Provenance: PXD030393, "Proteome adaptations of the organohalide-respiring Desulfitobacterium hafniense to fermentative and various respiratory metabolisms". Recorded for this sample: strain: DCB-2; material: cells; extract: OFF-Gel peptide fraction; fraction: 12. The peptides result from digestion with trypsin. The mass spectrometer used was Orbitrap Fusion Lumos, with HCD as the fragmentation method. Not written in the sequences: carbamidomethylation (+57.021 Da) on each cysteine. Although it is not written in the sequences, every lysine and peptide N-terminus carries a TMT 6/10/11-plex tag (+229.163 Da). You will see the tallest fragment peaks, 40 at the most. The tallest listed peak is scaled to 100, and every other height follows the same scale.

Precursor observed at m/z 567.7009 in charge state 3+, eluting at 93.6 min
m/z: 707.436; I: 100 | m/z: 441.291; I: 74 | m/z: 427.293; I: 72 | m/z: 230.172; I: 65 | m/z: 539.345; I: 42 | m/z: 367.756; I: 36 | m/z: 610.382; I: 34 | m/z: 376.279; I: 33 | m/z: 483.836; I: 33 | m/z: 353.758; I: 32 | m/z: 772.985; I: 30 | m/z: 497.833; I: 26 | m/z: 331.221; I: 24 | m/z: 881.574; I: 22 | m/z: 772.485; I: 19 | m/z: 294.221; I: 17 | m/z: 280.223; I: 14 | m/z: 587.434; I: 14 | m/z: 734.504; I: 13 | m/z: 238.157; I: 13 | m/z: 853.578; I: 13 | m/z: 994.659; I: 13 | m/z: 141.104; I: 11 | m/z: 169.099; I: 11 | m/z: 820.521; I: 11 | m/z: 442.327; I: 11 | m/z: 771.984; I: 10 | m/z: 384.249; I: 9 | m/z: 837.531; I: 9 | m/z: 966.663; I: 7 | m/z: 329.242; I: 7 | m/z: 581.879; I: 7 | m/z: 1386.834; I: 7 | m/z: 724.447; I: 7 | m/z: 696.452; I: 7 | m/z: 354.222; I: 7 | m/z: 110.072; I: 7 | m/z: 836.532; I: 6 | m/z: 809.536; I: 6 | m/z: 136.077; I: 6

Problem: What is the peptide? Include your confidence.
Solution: KFFLPAYK 0.99

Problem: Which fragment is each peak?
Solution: 376.279: y1 | 539.345: y2 | 610.382: y3 | 707.436: y4 | 354.222: y4++ | 820.521: y5 | 587.434: b1 | 294.221: b1++ | 734.504: b2 | 367.756: b2++ | 881.574: b3 | 441.291: b3++ | 994.659: b4 | 497.833: b4++ | 581.879: b6++ | 853.578: a3 | 966.663: a4 | 141.104: internal PA-CO | 169.099: internal PA | 136.077: immonium Y | 230.172: intact tag

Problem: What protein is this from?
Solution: Uroporphyrinogen-III decarboxylase-like protein (Dhaf_2125, B8FS23), residues 194 to 201.

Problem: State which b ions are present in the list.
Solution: b1, b2, b3, b4 and b6.

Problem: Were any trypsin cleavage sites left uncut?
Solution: No cut occurred after K1, so the count is 1.

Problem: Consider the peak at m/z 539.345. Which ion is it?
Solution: The signal at m/z 539.345 is annotated y2: the last 2 residues (YK), charge 1+.